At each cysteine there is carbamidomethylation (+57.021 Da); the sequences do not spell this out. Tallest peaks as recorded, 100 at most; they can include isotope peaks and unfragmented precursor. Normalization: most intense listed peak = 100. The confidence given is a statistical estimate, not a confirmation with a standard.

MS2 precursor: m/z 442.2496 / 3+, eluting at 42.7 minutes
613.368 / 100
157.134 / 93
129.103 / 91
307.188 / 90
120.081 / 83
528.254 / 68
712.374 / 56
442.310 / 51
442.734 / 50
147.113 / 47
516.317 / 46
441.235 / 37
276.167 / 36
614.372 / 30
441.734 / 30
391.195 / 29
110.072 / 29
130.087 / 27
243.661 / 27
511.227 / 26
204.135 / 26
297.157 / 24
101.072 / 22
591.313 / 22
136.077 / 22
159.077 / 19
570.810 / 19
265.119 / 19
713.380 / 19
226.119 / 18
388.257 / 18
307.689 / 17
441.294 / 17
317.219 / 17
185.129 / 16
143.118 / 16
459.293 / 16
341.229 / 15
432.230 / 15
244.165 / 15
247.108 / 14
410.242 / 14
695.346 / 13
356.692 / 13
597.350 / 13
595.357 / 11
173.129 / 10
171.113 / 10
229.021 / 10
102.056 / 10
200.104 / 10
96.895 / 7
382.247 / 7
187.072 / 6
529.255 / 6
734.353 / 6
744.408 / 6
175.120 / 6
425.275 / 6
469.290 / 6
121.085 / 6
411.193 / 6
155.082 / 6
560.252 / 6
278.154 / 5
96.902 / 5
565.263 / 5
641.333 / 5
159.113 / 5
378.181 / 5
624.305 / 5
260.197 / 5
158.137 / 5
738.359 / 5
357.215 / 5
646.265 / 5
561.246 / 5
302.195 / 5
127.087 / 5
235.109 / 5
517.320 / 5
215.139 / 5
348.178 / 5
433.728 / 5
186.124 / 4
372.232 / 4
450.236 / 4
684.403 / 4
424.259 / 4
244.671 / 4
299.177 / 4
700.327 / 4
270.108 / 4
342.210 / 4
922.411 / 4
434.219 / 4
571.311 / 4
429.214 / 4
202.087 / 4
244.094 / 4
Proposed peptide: AIRQQDPGAALGK
Posterior probability: 0.99
Mods: none; Theoretical neutral mass: 1323.7259 Da; Precursor mass error: +0.8 ppm; Share of listed intensity explained: 58%; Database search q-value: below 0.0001; From protein: Acyl-CoA synthetase short-chain family member 3, mitochondrial (Acss3, Q14DH7); Location: 394-406; Organism: Mus musculus; Measured neutral mass: 1323.727 Da; Order not shown by the fragments: A1-I2
Assigned peaks:
101.07  immonium Q
127.09  int(PG-28)
129.10  y1-18
130.09  y1-17
143.12  int(LG-28)
147.11  y1
155.08  int(PG)
157.13  a2
158.14  a2 13C
159.11  y3^2
171.11  int(LG)
185.13  b2
186.12  y2-18
200.10  int(GAA)
204.14  y2
226.12  int(PGA)
244.09  int(QD)
270.11  int(DPG)
297.16  int(PGAA)
299.18  b5^2
307.19  y7^2
307.69  y7^2 13C
317.22  y3
341.23  b3
348.18  b6-17^2
356.69  b6^2
388.26  y4
410.24  int(PGAAL)
433.73  b8^2
441.29  a4
459.29  y5
469.29  b4
516.32  y6
517.32  y6 13C
528.25  int(RQQD)
529.26  int(RQQD) 13C
570.81  y11^2
571.31  y11^2 13C
597.35  b5
613.37  y7
614.37  y7 13C
695.35  b6-17
712.37  b6
713.38  b6 13C

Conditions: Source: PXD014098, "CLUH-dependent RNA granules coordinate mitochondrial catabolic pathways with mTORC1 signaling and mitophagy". Sample species: Mus musculus. Experimental condition: material: primary hepatocytes; genotype: liver-specific Cluh knockout. Enzyme used for proteolysis: trypsin. Setup: Q Exactive, HCD.